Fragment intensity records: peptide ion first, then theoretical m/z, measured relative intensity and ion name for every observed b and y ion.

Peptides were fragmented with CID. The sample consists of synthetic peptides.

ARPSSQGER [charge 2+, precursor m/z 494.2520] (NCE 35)
175.12=1 "y1"
228.15=20 "b2"
245.12=1 "y4++"
250.13=1 "b5++"
304.16=1 "y2"
314.16=2 "b6++"
325.20=1 "b3"
332.16=1 "y6++"
361.18=1 "y3"
380.68=15 "y7++"
407.20=1 "b8++"
489.24=1 "y4"
499.26=1 "b5"
576.27=1 "y5"
627.32=1 "b6"
663.31=1 "y6"
684.34=1 "b7"
760.36=100 "y7"
813.38=1 "b8"

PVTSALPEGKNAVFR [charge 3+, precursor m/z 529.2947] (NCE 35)
175.12=1 "y1"
197.13=6 "b2"
211.13=1 "y3++"
298.18=2 "b3"
303.67=1 "y5++"
322.19=1 "y2"
367.72=1 "y6++"
385.21=1 "b4"
396.23=10 "y7++"
421.26=1 "y3"
456.25=2 "b5"
460.75=1 "y8++"
492.29=3 "y4"
509.28=10 "y9++"
547.80=1 "b11++"
565.82=5 "y10++"
569.33=2 "b6"
583.31=1 "b12++"
601.34=2 "y11++"
606.34=4 "y5"
644.85=12 "y12++"
666.38=1 "b7"
695.38=100 "y13++"
706.38=1 "b14++"
734.43=1 "y6"
744.91=11 "y14++"
791.45=1 "y7"
795.42=2 "b8"
852.45=1 "b9"
920.49=1 "y8"
980.54=1 "b10"
1017.55=4 "y9"
1130.63=1 "y10"
1201.67=1 "y11"
1264.69=1 "b13"

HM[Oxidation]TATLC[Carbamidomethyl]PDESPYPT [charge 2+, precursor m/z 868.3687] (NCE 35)
285.10=1 "b2"
380.18=3 "y3"
386.15=1 "b3"
457.19=3 "b4"
464.70=1 "b8++"
477.23=18 "y4"
522.22=1 "b9++"
558.23=5 "b5"
564.27=21 "y5"
630.26=1 "b11++"
671.32=45 "b6"
678.78=2 "b12++"
693.31=3 "y6"
760.31=23 "b13++"
808.84=15 "b14++"
831.35=100 "b7"
905.39=94 "y8"
928.40=1 "b8"
1043.43=9 "b9"
1065.42=61 "y9"
1172.47=36 "b10"
1178.50=6 "y10"
1259.50=58 "b11"
1279.55=8 "y11"
1350.59=1 "y12"
1356.56=2 "b12"
1451.64=1 "y13"
1519.62=96 "b13"

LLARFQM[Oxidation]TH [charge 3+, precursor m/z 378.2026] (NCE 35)
129.07=1 "y2++"
156.08=1 "y1"
202.58=1 "y3++"
227.18=8 "b2"
257.12=1 "y2"
266.61=1 "y4++"
298.21=1 "b3"
301.19=1 "b5++"
340.15=1 "y5++"
365.22=1 "b6++"
404.16=1 "y3"
418.20=1 "y6++"
438.74=1 "b7++"
453.72=100 "y7++"
454.31=100 "b4"
489.27=1 "b8++"
510.26=24 "y8++"
532.22=1 "y4"
601.38=1 "b5"
679.29=1 "y5"
729.44=1 "b6"
835.39=1 "y6"
876.48=1 "b7"

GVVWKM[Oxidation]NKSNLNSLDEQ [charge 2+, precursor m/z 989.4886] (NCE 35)
276.12=1 "y2"
391.15=3 "y3"
442.24=8 "b4"
480.26=1 "b8++"
504.23=4 "y4"
570.34=3 "b5"
574.28=1 "y10++"
580.80=1 "b10++"
591.26=6 "y5"
631.30=2 "y11++"
637.34=2 "b11++"
694.36=5 "b12++"
705.30=11 "y6"
717.38=7 "b6"
737.88=3 "b13++"
768.87=8 "y13++"
794.42=12 "b14++"
818.39=8 "y7"
831.42=8 "b7"
851.93=100 "b15++"
861.91=30 "y14++"
911.44=17 "y15++"
916.45=48 "b16++"
932.43=7 "y8"
959.51=26 "b8"
1019.46=9 "y9"
1046.55=3 "b9"
1147.56=7 "y10"
1160.59=9 "b10"
1261.60=12 "y11"
1273.67=23 "b11"
1387.72=18 "b12"
1408.64=18 "y12"
1474.75=5 "b13"
1536.73=7 "y13"
1587.83=2 "b14"
1702.86=3 "b15"
1722.81=3 "y14"
1821.88=1 "y15"
1831.90=1 "b16"

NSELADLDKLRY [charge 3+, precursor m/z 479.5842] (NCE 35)
182.08=1 "y1"
202.08=10 "b2"
226.14=1 "y3++"
290.18=5 "y4++"
331.12=5 "b3"
338.18=1 "y2"
347.70=1 "y5++"
404.24=24 "y6++"
444.21=2 "b4"
451.27=2 "y3"
497.27=43 "y8++"
515.25=1 "b5"
550.29=1 "b10++"
553.81=82 "y9++"
579.36=1 "y4"
618.34=100 "y10++"
628.34=1 "b11++"
630.27=1 "b6"
661.85=20 "y11++"
694.39=1 "y5"
743.36=1 "b7"
807.47=1 "y6"
858.38=1 "b8"
922.50=1 "y7"
986.48=1 "b9"
993.54=1 "y8"
1106.62=1 "y9"

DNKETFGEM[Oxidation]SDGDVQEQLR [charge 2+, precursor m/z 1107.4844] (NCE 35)
358.17=1 "b3"
416.26=7 "y3"
487.21=7 "b4"
530.26=1 "y9++"
534.72=1 "b9++"
545.30=8 "y4"
573.77=1 "y10++"
578.23=1 "b10++"
588.26=3 "b5"
647.29=2 "y11++"
673.36=15 "y5"
721.77=1 "b13++"
735.33=8 "b6"
740.32=1 "y13++"
772.43=47 "y6"
792.35=2 "b7"
864.38=5 "y15++"
887.46=4 "y7"
921.39=7 "b8"
928.90=1 "y16++"
944.48=76 "y8"
963.89=1 "b17++"
992.95=16 "y17++"
1020.43=2 "b18++"
1049.97=100 "y18++"
1059.51=14 "y9"
1068.43=5 "b9"
1146.54=21 "y10"
1155.46=6 "b10"
1270.49=30 "b11"
1293.57=16 "y11"
1327.51=4 "b12"
1422.62=4 "y12"
1442.54=19 "b13"
1479.64=31 "y13"
1541.61=2 "b14"
1626.71=17 "y14"
1669.66=1 "b15"
1727.75=21 "y15"
1798.71=3 "b16"
1856.80=8 "y16"
1926.77=1 "b17"

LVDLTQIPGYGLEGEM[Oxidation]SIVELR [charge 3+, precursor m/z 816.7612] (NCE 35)
258.66=2 "y4++"
288.20=7 "y2"
315.20=3 "y5++"
328.19=5 "b3"
358.72=4 "y6++"
417.25=17 "y3"
432.24=4 "y7++"
441.27=5 "b4"
496.76=3 "y8++"
516.31=23 "y4"
525.27=5 "y9++"
542.32=7 "b5"
589.79=7 "y10++"
629.40=8 "y5"
646.33=8 "y11++"
670.38=17 "b6"
674.84=10 "y12++"
716.43=17 "y6"
756.37=14 "y13++"
783.46=86 "b7"
784.88=44 "y14++"
833.41=100 "y15++"
863.47=8 "y7"
880.51=9 "b8"
889.95=30 "y16++"
937.54=11 "b9"
953.98=8 "y17++"
992.51=6 "y8"
1004.51=10 "y18++"
1049.53=20 "y9"
1061.05=6 "y19++"
1100.60=11 "b10"
1118.56=15 "y20++"
1157.62=3 "b11"
1168.10=3 "y21++"
1178.57=7 "y10"
1270.70=4 "b12"
1291.66=3 "y11"
1348.68=2 "y12"
1399.75=5 "b13"
1456.77=2 "b14"
1511.74=1 "y13"
1585.81=1 "b15"
1665.82=1 "y15"